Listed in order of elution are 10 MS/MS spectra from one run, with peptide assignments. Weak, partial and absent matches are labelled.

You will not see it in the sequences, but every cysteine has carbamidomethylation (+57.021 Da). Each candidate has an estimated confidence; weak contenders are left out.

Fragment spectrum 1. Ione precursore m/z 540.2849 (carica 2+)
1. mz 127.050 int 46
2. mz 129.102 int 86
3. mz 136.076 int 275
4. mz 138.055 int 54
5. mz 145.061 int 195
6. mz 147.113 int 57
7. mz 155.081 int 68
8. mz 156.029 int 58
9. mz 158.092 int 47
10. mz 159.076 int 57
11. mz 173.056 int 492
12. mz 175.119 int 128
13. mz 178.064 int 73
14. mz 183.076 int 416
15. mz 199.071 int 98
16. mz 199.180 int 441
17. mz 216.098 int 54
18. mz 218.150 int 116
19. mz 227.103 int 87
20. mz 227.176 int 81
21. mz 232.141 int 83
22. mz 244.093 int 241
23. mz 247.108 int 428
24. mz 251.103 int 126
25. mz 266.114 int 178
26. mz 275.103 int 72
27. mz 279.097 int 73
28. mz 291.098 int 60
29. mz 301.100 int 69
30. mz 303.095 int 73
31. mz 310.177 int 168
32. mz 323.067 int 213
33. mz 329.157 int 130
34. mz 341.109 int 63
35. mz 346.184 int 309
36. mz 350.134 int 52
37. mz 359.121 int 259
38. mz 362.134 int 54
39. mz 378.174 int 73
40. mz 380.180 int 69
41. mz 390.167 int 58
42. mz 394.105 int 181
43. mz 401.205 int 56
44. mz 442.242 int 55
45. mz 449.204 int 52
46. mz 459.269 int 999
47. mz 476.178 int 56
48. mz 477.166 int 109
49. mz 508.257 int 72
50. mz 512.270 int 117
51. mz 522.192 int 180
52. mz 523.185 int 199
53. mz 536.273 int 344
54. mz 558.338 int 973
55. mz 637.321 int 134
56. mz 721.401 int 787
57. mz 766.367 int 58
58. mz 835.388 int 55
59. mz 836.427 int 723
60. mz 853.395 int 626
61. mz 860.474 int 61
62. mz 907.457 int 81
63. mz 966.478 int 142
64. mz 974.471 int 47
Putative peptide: ILSETPEYK
Match probability: 99%
Monoisotopic mass: 1078.5546 Da
Source protein: ATP-dependent RNA helicase DeaD (deaD, P9WH05)
Assignments: y7 (853.40); a2 (199.18); y4 (536.27); Y immonium (136.08); y2 (310.18); y8 (966.48); y5 (637.32); y1-H2O (129.10); b2 (227.18); int(PEY) (390.17); y6 (766.37); y1 (147.11); y7-H2O (835.39)
Looks chimeric with: DGADYVINGR/2 at m/z 540.26, with b2 (173.06); y1 (175.12); y2 (232.14); b3 (244.09); y3 (346.18); b4 (359.12); y4 (459.27); y5 (558.34); y6 (721.40); y7 (836.43)

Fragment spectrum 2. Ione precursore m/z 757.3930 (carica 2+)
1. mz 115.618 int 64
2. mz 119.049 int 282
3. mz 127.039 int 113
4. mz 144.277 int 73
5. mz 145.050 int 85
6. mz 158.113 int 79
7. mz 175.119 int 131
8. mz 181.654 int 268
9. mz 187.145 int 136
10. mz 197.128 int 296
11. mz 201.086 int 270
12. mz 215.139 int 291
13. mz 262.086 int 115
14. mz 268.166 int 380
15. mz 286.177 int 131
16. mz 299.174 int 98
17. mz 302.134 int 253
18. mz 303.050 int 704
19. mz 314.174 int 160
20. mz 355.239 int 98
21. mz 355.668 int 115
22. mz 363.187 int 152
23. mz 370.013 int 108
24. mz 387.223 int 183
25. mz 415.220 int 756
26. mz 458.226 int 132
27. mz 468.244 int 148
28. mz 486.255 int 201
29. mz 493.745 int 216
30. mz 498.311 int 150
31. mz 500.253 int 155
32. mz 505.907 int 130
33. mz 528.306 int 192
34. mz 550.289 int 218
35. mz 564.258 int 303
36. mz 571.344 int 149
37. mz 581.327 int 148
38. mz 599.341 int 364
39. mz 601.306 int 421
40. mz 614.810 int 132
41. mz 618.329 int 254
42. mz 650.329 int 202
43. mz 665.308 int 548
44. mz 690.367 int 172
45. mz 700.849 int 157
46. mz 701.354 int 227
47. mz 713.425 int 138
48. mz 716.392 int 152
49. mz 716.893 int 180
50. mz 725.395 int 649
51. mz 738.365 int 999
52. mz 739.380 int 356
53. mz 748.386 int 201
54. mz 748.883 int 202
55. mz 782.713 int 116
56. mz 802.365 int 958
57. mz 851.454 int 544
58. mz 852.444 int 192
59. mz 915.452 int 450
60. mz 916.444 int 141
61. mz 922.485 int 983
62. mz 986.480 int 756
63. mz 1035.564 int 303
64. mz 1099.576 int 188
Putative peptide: LTAEIALHTGM[Oxidation]ANR
Match probability: 99%
Monoisotopic mass: 1512.7719 Da
Source protein: Probable enoyl-CoA hydratase EchA6 (echA6, P9WNP1)
Assignments: y7-CH4SO (738.37); y9-CH4SO (922.49); y7 (802.37); b4 (415.22); y9 (986.48); p-CH4SO 2+ (725.40); y6 (665.31); y8-CH4SO (851.45); y8 (915.45); y6-CH4SO (601.31); b3-H2O (268.17); b6 (599.34); y5 (564.26); b2-H2O (197.13); b2 (215.14); int(AE) (201.09); y12-CH4SO 2+ (618.33); int(TAE) (302.13); y13 2+ M+1 (701.35); y10 2+ (550.29); y9 2+ (493.75); y12 2+ (650.33); p-NH3 2+ (748.88); p-H2O 2+ (748.39); b5 (528.31); y10 (1099.58); a4 (387.22); int(AEI) (314.17); y13 2+ (700.85); a6 (571.34); b6-H2O (581.33); a2 (187.15); y11 2+ (614.81); y8 2+ (458.23); b3 (286.18); y1 (175.12)

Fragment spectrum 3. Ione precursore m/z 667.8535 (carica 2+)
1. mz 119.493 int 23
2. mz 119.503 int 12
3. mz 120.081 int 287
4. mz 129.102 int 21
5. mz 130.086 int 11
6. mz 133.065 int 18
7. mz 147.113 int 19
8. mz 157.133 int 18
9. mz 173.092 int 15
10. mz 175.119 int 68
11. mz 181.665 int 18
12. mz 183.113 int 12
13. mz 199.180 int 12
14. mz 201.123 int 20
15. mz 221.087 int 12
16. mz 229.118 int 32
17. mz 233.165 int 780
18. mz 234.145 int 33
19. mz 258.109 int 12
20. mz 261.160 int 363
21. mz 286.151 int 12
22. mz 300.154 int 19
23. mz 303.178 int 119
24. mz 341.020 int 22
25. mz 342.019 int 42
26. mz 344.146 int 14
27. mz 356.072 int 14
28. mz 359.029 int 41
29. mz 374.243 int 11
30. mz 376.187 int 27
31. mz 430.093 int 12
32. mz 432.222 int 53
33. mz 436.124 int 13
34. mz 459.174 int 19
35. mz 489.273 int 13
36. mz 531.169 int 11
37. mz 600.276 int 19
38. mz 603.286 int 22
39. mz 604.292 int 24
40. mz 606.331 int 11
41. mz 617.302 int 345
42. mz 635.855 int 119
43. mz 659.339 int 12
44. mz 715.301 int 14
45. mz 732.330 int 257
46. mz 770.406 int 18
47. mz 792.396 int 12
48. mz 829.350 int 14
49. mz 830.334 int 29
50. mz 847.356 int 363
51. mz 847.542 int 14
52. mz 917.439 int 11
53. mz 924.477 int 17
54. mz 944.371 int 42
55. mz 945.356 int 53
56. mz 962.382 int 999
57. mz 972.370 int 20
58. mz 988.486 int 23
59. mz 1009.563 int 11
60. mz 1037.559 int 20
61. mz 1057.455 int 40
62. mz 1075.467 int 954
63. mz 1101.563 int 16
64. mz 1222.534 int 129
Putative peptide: RLEIEEM[Oxidation]ALSK
Match probability: 90%
Monoisotopic mass: 1333.6912 Da
Source protein: Chaperone protein ClpB (clpB, P9WPD1)
Assignments: p-CH4SO 2+ (635.86); y2 (234.15); b8 (988.49); y1-H2O (129.10); b9-CH4SO (1037.56); y1 (147.11); b6 (770.41); b8-CH4SO (924.48); b9 (1101.56); p-NH3 2+ (659.34); y1-NH3 (130.09); b7 (917.44)
Looks chimeric with: LFIDDDGQEQR/2 at m/z 668.31, with y1 (175.12); b2 (261.16); y2 (303.18); b3 (374.24); y3 (432.22); b4 (489.27); y5 (617.30); y6 (732.33); y7 (847.36); y8 (962.38); y9 (1075.47); y10 (1222.53)

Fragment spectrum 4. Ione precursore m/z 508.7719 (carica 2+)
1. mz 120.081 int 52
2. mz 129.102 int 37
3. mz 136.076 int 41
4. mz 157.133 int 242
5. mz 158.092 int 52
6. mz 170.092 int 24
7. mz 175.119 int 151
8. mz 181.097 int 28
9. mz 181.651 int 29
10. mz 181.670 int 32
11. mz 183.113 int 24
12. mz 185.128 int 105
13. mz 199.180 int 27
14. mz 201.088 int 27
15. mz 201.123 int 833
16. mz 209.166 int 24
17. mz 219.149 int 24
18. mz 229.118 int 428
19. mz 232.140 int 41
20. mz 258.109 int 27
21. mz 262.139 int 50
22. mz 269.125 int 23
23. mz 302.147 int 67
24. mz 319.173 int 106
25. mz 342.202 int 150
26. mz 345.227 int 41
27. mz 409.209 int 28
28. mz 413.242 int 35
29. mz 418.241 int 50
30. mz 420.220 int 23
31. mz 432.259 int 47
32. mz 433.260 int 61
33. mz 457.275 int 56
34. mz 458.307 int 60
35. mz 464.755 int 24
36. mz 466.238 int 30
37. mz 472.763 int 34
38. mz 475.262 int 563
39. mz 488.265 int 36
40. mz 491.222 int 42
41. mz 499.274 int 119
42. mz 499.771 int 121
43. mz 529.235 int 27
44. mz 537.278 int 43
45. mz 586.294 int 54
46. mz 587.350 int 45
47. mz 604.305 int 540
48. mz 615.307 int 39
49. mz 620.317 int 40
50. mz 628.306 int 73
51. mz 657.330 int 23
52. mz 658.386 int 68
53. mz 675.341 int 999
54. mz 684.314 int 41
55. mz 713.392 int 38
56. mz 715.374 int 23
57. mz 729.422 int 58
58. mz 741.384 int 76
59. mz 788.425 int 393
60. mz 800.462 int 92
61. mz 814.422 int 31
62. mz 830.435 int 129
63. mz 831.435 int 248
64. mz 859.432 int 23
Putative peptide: DLLAEGVSGR
Match probability: 99%
Monoisotopic mass: 1015.5298 Da
Source protein: Phosphoglycerate kinase (pgk, P9WID1)
Assignments: y7 (675.34); a2 (201.12); y5 (475.26); y6 (604.31); b2 (229.12); y8 (788.43); int(LA-CO) (157.13); y1 (175.12); b3 (342.20); p-H2O 2+ (499.77); y3 (319.17); int(LA) (185.13); y3-NH3 (302.15); y6-H2O (586.29); y1-NH3 (158.09); y4 (418.24); y2 (232.14); b4 (413.24); int(AE) (201.09); int(AEG) (258.11); y7-H2O (657.33)

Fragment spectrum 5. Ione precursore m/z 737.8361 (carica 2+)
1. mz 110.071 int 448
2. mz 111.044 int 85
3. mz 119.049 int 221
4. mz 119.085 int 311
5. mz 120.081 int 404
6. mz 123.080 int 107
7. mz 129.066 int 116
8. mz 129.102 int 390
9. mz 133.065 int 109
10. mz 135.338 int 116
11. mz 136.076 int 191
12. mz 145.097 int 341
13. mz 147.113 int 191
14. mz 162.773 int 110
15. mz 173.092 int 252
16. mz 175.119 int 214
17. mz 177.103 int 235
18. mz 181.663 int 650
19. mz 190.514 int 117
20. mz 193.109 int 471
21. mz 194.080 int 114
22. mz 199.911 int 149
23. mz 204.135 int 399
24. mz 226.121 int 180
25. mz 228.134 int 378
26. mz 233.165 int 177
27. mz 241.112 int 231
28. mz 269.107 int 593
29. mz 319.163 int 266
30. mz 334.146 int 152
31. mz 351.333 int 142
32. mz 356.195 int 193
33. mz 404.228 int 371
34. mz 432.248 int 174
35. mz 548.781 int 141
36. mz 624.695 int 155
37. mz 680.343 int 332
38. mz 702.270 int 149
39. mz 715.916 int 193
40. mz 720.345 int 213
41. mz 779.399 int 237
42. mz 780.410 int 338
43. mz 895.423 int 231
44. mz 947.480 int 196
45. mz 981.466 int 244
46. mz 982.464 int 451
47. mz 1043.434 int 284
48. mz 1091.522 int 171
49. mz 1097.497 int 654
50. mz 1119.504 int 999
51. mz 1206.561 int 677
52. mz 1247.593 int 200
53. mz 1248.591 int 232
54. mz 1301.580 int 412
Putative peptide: HMGSDWSIEIDGK
Match probability: 99%
Monoisotopic mass: 1473.6558 Da
Source protein: Chaperone protein DnaK (dnaK, P9WMJ9)
Assignments: y11 (1206.56); b2 (269.11); H immonium (110.07); y2 (204.14); y1-H2O (129.10); b9 (1043.43); y3 (319.16); a2 (241.11); y8 (947.48); y1 (147.11); y4 (432.25)

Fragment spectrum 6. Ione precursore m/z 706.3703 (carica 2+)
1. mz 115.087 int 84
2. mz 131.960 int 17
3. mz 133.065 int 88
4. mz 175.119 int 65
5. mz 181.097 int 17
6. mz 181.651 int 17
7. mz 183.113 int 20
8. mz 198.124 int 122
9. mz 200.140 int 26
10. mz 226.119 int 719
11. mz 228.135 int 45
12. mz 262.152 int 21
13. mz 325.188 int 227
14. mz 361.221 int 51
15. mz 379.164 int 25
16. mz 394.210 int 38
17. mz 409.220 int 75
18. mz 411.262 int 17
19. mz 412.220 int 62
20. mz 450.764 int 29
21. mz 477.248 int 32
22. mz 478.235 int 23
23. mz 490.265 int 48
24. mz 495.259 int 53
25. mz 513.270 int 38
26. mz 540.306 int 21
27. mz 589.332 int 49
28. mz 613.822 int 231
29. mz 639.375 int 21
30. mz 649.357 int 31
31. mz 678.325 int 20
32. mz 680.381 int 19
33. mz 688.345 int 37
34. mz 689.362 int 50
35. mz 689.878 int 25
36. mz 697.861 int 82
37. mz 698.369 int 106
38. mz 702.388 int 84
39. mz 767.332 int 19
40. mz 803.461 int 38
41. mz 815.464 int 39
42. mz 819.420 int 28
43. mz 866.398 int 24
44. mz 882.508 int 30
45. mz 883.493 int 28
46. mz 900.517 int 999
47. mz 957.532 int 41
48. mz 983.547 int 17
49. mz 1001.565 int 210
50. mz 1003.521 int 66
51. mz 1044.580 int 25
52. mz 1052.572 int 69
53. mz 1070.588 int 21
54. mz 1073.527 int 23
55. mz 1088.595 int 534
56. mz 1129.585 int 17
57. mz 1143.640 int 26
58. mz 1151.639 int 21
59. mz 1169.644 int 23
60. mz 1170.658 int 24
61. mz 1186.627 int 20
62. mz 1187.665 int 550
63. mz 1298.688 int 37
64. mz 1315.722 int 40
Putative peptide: RVEAYVGLDSFR
Match probability: 60%
Assignments: p-NH3 2+ M+1 (698.37); p-NH3 2+ (697.86); y3 (409.22); b9 (1003.52); y1 (175.12); b10-NH3 (1073.53)

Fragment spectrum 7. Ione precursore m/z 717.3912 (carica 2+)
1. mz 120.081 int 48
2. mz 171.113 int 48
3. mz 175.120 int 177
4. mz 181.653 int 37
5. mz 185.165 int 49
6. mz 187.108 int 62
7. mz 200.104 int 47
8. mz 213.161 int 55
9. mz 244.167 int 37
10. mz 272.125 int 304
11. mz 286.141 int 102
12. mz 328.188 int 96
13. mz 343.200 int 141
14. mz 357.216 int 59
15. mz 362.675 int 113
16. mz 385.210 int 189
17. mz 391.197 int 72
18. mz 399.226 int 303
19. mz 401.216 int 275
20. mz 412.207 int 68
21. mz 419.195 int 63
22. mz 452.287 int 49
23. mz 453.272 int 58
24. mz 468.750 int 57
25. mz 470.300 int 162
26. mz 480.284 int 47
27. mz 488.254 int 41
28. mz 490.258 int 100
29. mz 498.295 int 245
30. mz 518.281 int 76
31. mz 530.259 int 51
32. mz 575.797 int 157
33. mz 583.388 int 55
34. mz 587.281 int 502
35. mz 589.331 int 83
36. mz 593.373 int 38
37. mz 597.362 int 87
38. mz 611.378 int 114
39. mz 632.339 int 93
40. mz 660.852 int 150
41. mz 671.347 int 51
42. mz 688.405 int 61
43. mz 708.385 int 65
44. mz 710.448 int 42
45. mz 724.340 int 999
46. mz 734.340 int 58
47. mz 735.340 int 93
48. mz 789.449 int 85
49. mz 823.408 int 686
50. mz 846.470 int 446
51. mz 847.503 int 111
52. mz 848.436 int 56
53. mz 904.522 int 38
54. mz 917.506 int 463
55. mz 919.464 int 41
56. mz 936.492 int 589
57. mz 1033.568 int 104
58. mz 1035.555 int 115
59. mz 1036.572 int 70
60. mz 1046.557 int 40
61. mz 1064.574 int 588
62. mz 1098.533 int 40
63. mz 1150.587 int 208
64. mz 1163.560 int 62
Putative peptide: LGLDVLVHGEPER
Match probability: 99%
Monoisotopic mass: 1432.7674 Da
Source protein: 5-methyltetrahydropteroyltriglutamate--homocysteine methyltransferase (metE, P9WK07)
Assignments: y6 (724.34); y7 (823.41); y8 (936.49); y5 (587.28); b4 (399.23); y3 (401.22); b5 (498.30); y10 (1150.59); int(GLDV) (385.21); y1 (175.12); a5 (470.30); y10 2+ (575.80); y12 2+ (660.85); y9 (1035.56); b6 (611.38); y6 2+ (362.68); b8 (847.50); b10 (1033.57); int(GLD) (286.14); int(LDV) (328.19); y11 2+ (632.34); y9 2+ (518.28); y7 2+ (412.21); p-H2O 2+ (708.39); y8 2+ (468.75); int(VL) (213.16); y4 (530.26); int(VL-CO) (185.17); b2 (171.11); b5-H2O (480.28); b7 (710.45); y8-NH3 (919.46); b9 (904.52); b6-H2O (593.37)

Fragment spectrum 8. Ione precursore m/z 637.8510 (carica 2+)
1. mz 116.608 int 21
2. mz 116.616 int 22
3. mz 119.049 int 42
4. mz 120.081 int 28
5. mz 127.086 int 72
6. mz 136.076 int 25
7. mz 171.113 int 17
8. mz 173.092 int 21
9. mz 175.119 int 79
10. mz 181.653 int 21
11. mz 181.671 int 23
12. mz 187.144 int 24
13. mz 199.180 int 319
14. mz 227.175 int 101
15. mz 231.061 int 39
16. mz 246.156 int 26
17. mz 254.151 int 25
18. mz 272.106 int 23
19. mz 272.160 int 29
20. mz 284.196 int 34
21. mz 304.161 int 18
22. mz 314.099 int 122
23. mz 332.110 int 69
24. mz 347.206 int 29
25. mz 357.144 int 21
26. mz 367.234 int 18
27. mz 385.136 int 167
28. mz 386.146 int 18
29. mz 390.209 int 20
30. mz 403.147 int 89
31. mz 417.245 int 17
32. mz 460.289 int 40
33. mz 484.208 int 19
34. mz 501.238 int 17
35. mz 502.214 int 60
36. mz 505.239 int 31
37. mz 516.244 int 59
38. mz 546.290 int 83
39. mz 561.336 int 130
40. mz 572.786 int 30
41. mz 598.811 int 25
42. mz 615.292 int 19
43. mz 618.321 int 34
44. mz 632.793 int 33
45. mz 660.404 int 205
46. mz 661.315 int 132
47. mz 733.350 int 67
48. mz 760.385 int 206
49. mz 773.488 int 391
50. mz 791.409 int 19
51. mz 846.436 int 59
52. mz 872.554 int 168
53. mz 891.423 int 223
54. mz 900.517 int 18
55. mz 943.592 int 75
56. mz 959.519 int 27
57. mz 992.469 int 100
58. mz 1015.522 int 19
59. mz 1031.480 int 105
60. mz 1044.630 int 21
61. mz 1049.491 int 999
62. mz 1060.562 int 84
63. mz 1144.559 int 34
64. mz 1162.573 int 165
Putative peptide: DDTAVLVTLTAR
Match probability: 99%
Monoisotopic mass: 1273.6878 Da
Source protein: Possible transmembrane cation transporter (Rv3200c, O53346)
Assignments: y7 (773.49); y6 (660.40); y8 (872.55); b4-H2O (385.14); y5 (561.34); b3-H2O (314.10); b4 (403.15); y1 (175.12); y9 (943.59); b3 (332.11); b5 (502.21); y4 (460.29); b2 (231.06); int(AVL) (284.20); int(TAV) (272.16); y3 (347.21); y2 (246.16); int(TAV-H2O) (254.15); b5-H2O (484.21)

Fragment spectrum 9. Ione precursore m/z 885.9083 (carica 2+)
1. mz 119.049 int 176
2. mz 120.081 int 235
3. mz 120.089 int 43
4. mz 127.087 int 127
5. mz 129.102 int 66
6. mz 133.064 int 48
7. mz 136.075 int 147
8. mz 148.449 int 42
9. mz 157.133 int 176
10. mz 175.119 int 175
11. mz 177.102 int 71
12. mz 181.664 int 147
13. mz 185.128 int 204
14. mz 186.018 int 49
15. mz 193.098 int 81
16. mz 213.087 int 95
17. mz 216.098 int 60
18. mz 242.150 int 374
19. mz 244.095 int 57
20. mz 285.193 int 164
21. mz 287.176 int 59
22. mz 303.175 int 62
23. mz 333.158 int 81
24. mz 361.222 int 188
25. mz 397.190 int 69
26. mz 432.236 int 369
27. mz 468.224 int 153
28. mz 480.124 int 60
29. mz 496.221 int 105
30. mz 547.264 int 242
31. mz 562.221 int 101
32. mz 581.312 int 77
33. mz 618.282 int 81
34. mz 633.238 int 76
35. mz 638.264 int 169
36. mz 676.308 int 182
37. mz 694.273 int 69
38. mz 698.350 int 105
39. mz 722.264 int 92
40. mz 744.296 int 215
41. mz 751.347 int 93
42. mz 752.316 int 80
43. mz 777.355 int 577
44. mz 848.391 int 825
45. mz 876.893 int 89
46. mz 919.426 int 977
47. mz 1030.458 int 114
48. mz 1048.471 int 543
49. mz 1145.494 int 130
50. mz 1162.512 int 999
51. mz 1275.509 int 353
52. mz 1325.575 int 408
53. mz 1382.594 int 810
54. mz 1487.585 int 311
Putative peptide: IAGFGYNEAATEDAWR
Match probability: 99%
Monoisotopic mass: 1769.8009 Da
Source protein: Conserved protein (Rv2054, O86353)
Assignments: y10 (1162.51); y8 (919.43); y7 (848.39); y12 (1382.59); y6 (777.36); y9 (1048.47); y11 (1325.58); b3 (242.15); y3 (432.24); y4 (547.26); F immonium (120.08); b2 (185.13); y5 (676.31); a2 (157.13); y1 (175.12); Y immonium (136.08); y10-NH3 (1145.49); y9-H2O (1030.46); p-H2O 2+ (876.89); int(AGFG) (333.16); int(NE-CO) (216.10); int(NE) (244.10)

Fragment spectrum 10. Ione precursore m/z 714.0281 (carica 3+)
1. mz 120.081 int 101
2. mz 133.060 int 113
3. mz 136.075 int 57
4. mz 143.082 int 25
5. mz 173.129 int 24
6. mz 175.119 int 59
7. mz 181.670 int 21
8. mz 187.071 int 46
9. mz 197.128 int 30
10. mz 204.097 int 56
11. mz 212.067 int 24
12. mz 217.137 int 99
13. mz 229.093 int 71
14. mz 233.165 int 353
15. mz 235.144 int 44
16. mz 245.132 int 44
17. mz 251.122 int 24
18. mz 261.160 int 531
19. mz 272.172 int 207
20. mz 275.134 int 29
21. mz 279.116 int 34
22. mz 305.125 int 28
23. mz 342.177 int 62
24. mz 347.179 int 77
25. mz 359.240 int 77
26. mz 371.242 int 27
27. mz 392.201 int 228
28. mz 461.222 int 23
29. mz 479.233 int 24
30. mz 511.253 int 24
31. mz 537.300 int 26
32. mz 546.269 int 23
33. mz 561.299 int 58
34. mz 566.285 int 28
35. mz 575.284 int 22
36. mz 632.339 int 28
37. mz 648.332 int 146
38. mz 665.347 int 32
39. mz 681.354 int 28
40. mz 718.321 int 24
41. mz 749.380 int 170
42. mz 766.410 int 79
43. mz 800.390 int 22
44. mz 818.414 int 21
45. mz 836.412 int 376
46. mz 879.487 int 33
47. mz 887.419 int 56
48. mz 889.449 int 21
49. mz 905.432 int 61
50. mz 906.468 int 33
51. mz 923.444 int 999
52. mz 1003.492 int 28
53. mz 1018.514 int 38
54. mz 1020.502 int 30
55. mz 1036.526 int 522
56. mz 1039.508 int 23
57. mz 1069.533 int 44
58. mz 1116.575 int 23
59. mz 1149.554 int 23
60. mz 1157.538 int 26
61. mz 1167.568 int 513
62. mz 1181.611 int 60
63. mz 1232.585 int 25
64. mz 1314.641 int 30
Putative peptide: NNLFGGDLQGGSTITQQYVK
Match probability: 90%
Monoisotopic mass: 2139.0596 Da
Source protein: Penicillin-binding protein 1A (ponA1, P71707)
Assignments: y6-NH3 (749.38); y5-NH3 (648.33); F immonium (120.08); y6 (766.41); b2 (229.09); b3 (342.18); y11 (1181.61); Y immonium (136.08); y7 (879.49); y4 (537.30); b7 (718.32); b2-NH3 (212.07); b5 (546.27)

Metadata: The biological material was derived from Mycobacterium tuberculosis H37Rv. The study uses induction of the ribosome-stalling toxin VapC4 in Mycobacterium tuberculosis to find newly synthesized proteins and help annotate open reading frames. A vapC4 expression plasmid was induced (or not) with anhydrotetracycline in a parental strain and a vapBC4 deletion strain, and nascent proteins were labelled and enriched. The protease used was trypsin. The measurements were made on Orbitrap Eclipse.